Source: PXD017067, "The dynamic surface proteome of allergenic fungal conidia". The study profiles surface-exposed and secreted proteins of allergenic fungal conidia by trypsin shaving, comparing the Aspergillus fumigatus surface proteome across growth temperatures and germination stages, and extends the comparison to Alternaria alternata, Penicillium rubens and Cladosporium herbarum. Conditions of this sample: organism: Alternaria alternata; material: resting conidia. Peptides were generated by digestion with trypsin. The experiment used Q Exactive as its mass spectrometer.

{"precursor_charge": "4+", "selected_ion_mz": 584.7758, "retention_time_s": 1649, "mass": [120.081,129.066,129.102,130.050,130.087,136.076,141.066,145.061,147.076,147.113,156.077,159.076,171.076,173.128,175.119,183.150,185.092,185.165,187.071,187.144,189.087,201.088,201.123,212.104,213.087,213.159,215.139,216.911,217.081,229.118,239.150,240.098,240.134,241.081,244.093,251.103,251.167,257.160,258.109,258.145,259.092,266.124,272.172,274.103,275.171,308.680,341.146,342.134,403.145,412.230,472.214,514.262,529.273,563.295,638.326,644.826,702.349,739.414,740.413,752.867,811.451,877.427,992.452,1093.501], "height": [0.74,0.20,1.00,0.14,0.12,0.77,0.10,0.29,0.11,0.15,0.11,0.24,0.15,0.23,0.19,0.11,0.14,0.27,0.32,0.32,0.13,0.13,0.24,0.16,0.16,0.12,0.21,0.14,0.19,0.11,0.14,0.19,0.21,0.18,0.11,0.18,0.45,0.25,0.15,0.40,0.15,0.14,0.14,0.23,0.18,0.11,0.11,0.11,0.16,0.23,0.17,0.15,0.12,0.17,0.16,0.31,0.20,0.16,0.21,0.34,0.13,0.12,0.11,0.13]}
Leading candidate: SGEEQTSLTDYVTRMPEHQK, 99%
Molecular formula: C97H154N28O37S
Calculated monoisotopic mass: 2335.0750 Da
Error: -0.4 ppm
Matched intensity: 35%
Cleavages seen: 10 of 19
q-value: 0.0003
Precursor neutral mass: 2335.074 Da
Residues whose order the peaks leave open: S1-G2, Q5-L8, T9-D10, V12-M15, P16-E17
Annotation: y1 (147.113), y2 (275.171), y3 (412.230), y5 (638.326), y9++ (563.295), y10++ (644.826), y12++ (752.867), b2 (145.061), b3 (274.103), b4 (403.145), y1-H2O (129.102), y1-NH3 (130.087), y2-H2O (257.160), y2-NH3 (258.145), imm Y (136.076)